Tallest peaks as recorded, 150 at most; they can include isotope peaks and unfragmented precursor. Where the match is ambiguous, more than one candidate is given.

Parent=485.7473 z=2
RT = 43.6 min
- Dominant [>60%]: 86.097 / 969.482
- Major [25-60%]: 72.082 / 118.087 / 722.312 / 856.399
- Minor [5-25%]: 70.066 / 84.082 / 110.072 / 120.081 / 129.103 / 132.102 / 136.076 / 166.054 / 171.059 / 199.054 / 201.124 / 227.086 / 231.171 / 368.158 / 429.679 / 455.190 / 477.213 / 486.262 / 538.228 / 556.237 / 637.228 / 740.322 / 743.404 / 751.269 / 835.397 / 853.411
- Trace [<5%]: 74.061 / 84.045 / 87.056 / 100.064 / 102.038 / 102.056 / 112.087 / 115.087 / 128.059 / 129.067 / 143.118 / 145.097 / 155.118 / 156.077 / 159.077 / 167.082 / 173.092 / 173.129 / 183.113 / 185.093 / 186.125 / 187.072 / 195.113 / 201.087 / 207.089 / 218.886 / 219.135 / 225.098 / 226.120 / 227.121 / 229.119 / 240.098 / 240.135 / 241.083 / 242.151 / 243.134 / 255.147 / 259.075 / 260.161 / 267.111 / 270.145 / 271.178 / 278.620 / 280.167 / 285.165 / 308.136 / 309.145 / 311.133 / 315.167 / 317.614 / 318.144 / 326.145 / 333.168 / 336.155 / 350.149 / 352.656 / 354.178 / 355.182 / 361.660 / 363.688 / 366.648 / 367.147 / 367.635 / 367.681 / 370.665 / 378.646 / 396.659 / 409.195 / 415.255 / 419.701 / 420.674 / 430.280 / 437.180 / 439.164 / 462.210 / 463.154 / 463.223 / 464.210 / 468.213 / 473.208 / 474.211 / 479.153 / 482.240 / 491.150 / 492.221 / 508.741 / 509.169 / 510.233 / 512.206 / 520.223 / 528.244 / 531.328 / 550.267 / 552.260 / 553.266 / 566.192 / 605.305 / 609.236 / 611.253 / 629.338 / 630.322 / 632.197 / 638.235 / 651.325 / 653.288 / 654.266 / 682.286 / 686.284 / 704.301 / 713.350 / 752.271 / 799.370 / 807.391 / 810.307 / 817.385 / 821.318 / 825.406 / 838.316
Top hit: TEHSTPSLV (confident)
Mods: none
Chemical formula: C41H67N11O16
Monoisotopic mass: 969.4767 Da
Precursor error: +3.4 ppm
Matched intensity: 51%
Protein match: Kinesin-like protein KIF13A (KIF13A, Q9H1H9)
Residues: 1633-1641
Taxon: Homo sapiens
Precursor neutral mass: 969.480 Da
Interpreted peaks:
70.066 immonium P
72.082 immonium V
74.061 a1
84.045 immonium E-H2O
86.097 immonium L/I
102.056 immonium E
110.072 immonium H
118.087 y1
167.082 internal PS-H2O
173.129 internal SL-CO
183.113 internal SL-H2O
185.093 internal PS
201.124 internal SL
207.089 internal HS-H2O
225.098 internal HS
231.171 y2
267.111 internal EH
278.620 b5 2+
308.136 internal HST-H2O
318.144 b6-H2O 2+
326.145 internal HST
350.149 b3-H2O
361.660 b7-H2O 2+
368.158 b3
370.665 b7 2+
415.255 y4
437.180 b4-H2O
455.190 b4
528.244 a5
538.228 b5-H2O
556.237 b5
653.288 b6
722.312 b7-H2O
740.322 b7
835.397 b8-H2O
853.411 b8

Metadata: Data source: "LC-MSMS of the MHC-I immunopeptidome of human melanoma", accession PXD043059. organism=Homo sapiens. Experimental condition: extract: MHC class I immunoprecipitated peptides. Note that the peptides were measured with no protease digestion. Instrument of acquisition: orbitrap.